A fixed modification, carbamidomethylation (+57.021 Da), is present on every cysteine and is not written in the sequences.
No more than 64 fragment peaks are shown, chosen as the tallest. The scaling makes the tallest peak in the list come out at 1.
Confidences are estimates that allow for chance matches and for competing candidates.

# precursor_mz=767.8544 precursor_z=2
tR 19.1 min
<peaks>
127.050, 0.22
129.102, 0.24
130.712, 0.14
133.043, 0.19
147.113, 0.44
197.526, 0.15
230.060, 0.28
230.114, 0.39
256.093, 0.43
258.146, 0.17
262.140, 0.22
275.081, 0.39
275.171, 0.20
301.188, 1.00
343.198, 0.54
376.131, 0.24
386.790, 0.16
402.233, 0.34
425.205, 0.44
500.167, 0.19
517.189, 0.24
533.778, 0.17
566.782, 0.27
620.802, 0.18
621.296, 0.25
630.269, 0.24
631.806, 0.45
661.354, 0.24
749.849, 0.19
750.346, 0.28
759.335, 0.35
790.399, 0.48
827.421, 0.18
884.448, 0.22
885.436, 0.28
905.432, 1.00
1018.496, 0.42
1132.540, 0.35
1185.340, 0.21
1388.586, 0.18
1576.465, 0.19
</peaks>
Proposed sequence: GSEENLDETREQK (almost certain)
Mods: none
Formula: C60H99N19O28
Intensity explained: 44%
Source protein: Alpha-adducin (Add1, Q9QYC0)
Location: 585-597
Observed mass: 1533.694 Da
Order not shown by the fragments: G1-E4, T9-E11
Assigned peaks:
127.05 b2-H2O
129.10 y1-H2O
147.11 y1
256.09 b3-H2O
258.15 y2-NH3
275.17 y2
500.17 b5-NH3
517.19 b5
566.78 y9²⁺
630.27 b6
661.35 y5
759.34 precursor-NH3²⁺
790.40 y6
905.43 y7
1018.50 y8
1132.54 y9
1388.59 b12
Looks chimeric with: CNTGSEGPEAQTPGK (2+), giving b2 275.08, y3 301.19, y4 402.23, y8 827.42, y9 884.45

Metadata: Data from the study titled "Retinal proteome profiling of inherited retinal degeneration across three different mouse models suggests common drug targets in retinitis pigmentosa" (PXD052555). Source organism: Mus musculus. Recorded for this sample: material: retina; genotype: wild type; health: healthy; time: postnatal day 38; setting: dark rearing to postnatal day 28, then cyclic light rearing for 9 days; sex: female. Protease for the digest: trypsin. Peptides were fragmented with HCD and the spectra were recorded on Q Exactive.